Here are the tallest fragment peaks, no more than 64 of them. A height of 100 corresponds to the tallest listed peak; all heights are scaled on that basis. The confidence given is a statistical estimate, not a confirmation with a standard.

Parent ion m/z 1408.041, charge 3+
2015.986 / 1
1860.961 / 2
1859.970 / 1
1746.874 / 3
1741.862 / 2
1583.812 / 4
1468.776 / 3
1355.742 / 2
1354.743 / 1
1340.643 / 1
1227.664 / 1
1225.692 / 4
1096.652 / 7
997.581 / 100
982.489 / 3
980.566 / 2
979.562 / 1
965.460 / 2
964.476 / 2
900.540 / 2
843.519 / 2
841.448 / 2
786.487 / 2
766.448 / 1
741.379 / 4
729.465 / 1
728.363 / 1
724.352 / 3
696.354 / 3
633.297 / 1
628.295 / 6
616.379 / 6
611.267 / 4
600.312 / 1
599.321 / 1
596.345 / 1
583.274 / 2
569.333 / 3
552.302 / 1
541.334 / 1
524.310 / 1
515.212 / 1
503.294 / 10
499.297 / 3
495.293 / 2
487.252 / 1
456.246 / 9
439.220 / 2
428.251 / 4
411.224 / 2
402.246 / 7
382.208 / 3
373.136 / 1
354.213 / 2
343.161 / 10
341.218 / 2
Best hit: IDNLID[+57.0215]PGSPFLELSQFAGYQLYDNEEVPGGGIITGIGR
Chance of being right: 90%
Modified residues: carbamidomethylation on D6; Chemical formula: C190H289N47O62; Share of listed intensity explained: 87%; Bonds covered: 20 of 38; Order taken from the database: I1-N3, P7-S9, P10-Q21, G36-R39
Explained peaks: NLI internal 341.22, b3 343.16, NEE internal 373.14, PGGGI internal 382.21, y4 402.25, a4 428.25, b4-NH3 439.22, b4 456.25, PGGGII internal 495.29, y11++ 499.30, y5 503.29, a5 541.33, b5-NH3 552.30, b5 569.33, PGSPFL internal 599.32, y6 616.38, b6-NH3 724.35, y7 729.47, b6 741.38, y8 786.49, y9 843.52, y10 900.54, b9-H2O 964.48, b9-NH3 965.46, y11-H2O 979.56, y11-NH3 980.57, b9 982.49, y11 997.58, y12 1096.65, y13 1225.69, y14 1354.74, y14 isotope 1355.74, y15 1468.78, y16 1583.81, y17 1746.87, y18 1859.97, y18 isotope 1860.96

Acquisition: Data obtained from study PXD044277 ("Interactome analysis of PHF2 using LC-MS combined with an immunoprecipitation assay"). Species sampled: Homo sapiens. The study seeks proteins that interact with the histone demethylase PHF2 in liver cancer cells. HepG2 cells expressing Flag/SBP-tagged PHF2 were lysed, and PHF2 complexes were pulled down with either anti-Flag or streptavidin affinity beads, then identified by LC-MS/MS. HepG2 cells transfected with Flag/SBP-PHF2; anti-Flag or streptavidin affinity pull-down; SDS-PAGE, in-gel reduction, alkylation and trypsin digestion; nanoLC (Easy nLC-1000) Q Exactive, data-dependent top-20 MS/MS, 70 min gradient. Proteins were subjected to digestion with trypsin. Setup: Q Exactive, HCD.